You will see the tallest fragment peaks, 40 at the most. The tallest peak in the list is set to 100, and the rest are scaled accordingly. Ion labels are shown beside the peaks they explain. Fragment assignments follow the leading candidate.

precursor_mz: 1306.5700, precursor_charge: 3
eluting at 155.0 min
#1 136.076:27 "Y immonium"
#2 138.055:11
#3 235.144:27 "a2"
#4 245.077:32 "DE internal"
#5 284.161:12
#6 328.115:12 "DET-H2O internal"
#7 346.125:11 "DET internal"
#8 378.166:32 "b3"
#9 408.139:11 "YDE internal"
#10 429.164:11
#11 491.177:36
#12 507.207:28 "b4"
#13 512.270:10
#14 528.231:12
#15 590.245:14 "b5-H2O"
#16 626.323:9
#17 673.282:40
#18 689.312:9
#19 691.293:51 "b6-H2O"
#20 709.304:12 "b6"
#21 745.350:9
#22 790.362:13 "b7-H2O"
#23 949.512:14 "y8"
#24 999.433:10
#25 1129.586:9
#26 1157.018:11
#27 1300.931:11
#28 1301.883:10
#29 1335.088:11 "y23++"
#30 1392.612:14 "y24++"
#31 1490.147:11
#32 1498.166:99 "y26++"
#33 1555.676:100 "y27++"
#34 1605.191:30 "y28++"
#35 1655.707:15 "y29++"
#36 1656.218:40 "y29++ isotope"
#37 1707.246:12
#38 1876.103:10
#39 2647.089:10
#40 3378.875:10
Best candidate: VYDETTVDPNDEEVAYDEATDEFASYFNKQTSPK, 0.90
Modified residues: none
Molecular formula: C171H245N39O67
Matched intensity: 69%
Organism: Homo sapiens
Measured neutral mass: 3916.688 Da
Stretches of unproven order: V1-D3, P9-N10, E12-Y26, F27-K34

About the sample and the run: Taxonomy: Homo sapiens. Sample details: strain: K562; material: nuclear fraction; extract: total protein; method: nanoLC-MS/MS Q Exactive Plus, data-dependent. Proteins were digested with trypsin. Fragmentation by HCD.